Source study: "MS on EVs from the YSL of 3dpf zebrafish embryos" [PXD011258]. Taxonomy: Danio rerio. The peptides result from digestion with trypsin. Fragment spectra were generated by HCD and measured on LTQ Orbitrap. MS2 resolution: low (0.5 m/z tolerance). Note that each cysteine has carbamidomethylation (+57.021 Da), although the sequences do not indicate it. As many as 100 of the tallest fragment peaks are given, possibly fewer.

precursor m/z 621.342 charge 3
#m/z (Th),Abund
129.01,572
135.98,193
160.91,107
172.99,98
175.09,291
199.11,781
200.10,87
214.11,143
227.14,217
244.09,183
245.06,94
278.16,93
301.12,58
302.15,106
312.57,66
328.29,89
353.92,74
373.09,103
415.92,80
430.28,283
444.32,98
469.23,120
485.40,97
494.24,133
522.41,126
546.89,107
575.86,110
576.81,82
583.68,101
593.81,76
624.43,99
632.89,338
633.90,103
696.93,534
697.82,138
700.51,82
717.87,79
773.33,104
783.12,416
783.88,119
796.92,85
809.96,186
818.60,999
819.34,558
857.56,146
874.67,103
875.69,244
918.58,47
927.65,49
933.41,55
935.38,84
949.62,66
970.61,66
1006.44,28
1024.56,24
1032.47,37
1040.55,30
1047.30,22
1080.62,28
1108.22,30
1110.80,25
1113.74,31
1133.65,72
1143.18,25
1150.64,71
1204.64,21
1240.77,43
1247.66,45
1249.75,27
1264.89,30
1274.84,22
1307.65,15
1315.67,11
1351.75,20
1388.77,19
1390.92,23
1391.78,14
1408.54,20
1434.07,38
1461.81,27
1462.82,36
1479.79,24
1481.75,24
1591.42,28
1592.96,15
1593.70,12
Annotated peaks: 175.09 y1 +R, 444.32 y3 +LR, 773.33 y6 +AEE, 494.24 y8++ +IT, 1150.64 y9 +Y, 575.86 y9++, 632.89 y10++ +N, 696.93 y11++ +K, 783.12 y13++ +GD, 522.41 y13+++, 818.60 y14++ +A, 583.68 y15+++ +L, 227.14 b2 +IL, 485.40 y8-H2O++, 1133.65 y9-NH3, 1247.66 y10-NH3, 199.11 a2, 857.56 y7-NH3 or b8-H2O, 874.67 y7 or y15++, 135.98 Y immonium
Top hit: ILAGDKNYITAEELRR
P(correct): 0.99
Modifications: none | Chemical formula: C81H136N24O26 | Cleavages seen: 10 of 15 | Taxon: Danio rerio